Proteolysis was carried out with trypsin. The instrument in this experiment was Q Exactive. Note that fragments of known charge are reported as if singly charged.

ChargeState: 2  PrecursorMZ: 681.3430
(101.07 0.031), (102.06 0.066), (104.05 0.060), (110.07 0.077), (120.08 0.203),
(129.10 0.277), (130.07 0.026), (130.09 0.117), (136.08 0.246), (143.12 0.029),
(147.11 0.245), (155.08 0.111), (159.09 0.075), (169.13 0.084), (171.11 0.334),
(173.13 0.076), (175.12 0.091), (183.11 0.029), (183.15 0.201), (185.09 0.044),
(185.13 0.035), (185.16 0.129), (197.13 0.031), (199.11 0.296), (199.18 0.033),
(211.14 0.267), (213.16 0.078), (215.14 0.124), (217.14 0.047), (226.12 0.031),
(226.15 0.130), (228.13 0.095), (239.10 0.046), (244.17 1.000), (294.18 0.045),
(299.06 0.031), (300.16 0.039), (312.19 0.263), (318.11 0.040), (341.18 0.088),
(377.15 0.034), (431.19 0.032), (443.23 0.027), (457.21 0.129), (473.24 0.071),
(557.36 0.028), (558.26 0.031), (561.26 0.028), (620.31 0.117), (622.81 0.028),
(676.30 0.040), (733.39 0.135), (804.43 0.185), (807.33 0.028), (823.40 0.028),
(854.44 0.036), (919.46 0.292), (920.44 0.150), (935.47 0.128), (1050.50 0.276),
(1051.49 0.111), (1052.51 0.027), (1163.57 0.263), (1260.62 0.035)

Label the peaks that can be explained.
y1 +K 147.11, y2 +P 244.17, y4 +ND 473.24, y5 +F 620.31, y6 +L 733.39, y7 +A 804.43, y8 +D 919.46, y9 +M 1050.50, y10 +L 1163.57, y11 +P 1260.62, b2 +TP 199.11, b3 +L 312.19, b4 +M 443.23, b5 +D 558.26, y1-18 129.10, y1-17 130.09, y2-18 226.15, y3-18 341.18, b3-18 294.18, a2 171.11, int PL-28 183.15, int AL 185.13, int PL 211.14, int DAL 300.16, int MDA 318.11, int FND 377.15, int LMDA 431.19, int PLMD 457.21, immonium M 104.05, immonium F 120.08

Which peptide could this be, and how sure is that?
TPLMDALFNDPK 99%

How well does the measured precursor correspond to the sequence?
Theoretical m/z = 681.3421, thus error = +1.3 ppm.

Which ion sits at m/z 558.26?
Identity of m/z 558.26: b5 - the first 5 residues (TPLMD), charge 1+.